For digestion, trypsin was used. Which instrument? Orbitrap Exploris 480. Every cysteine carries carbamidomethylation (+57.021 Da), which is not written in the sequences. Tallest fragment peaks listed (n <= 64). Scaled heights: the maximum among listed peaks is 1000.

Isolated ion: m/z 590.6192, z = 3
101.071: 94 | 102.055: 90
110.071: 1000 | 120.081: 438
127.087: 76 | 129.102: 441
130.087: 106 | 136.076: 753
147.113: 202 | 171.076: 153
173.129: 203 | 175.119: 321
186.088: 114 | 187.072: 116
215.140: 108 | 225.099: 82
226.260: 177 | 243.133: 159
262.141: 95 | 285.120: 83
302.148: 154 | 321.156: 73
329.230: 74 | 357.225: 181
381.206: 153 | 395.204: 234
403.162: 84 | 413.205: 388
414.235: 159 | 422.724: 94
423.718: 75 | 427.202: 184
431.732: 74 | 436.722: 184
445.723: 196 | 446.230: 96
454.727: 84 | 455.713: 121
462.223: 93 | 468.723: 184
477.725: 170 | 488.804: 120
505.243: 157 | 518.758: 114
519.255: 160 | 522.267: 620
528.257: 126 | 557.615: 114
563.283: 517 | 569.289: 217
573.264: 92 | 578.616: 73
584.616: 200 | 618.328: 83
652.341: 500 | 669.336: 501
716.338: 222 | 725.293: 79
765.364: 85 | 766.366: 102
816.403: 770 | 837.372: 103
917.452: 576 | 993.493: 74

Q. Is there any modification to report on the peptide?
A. Yes. Mods: oxidation on M5.

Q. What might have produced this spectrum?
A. RTVPM(ox)DHTFFPSYR (very high, 99%)

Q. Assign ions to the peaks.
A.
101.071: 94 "?" | 102.055: 90 "?"
110.071: 1000 "H immonium" | 120.081: 438 "F immonium"
127.087: 76 "?" | 129.102: 441 "?"
130.087: 106 "?" | 136.076: 753 "Y immonium"
147.113: 202 "?" | 171.076: 153 "?"
173.129: 203 "?" | 175.119: 321 "y1"
186.088: 114 "?" | 187.072: 116 "?"
215.140: 108 "?" | 225.099: 82 "?"
226.260: 177 "?" | 243.133: 159 "?"
262.141: 95 "?" | 285.120: 83 "?"
302.148: 154 "?" | 321.156: 73 "y2-17"
329.230: 74 "a3" | 357.225: 181 "b3"
381.206: 153 "?" | 395.204: 234 "?"
403.162: 84 "?" | 413.205: 388 "?"
414.235: 159 "?" | 422.724: 94 "?"
423.718: 75 "?" | 427.202: 184 "b7^2"
431.732: 74 "?" | 436.722: 184 "?"
445.723: 196 "?" | 446.230: 96 "?"
454.727: 84 "?" | 455.713: 121 "?"
462.223: 93 "?" | 468.723: 184 "b8-18^2"
477.725: 170 "b8^2" | 488.804: 120 "?"
505.243: 157 "y4-17" | 518.758: 114 "y8-18^2"
519.255: 160 "?" | 522.267: 620 "y4"
528.257: 126 "?" | 557.615: 114 "?"
563.283: 517 "?" | 569.289: 217 "precursor-64^3"
573.264: 92 "?" | 578.616: 73 "?"
584.616: 200 "precursor-18^3" | 618.328: 83 "?"
652.341: 500 "b6-64" | 669.336: 501 "y5"
716.338: 222 "b6" | 725.293: 79 "?"
765.364: 85 "?" | 766.366: 102 "?"
816.403: 770 "y6" | 837.372: 103 "?"
917.452: 576 "y7" | 993.493: 74 "?"

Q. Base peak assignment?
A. Peak at m/z 110.071, assigned H immonium: the immonium ion of histidine.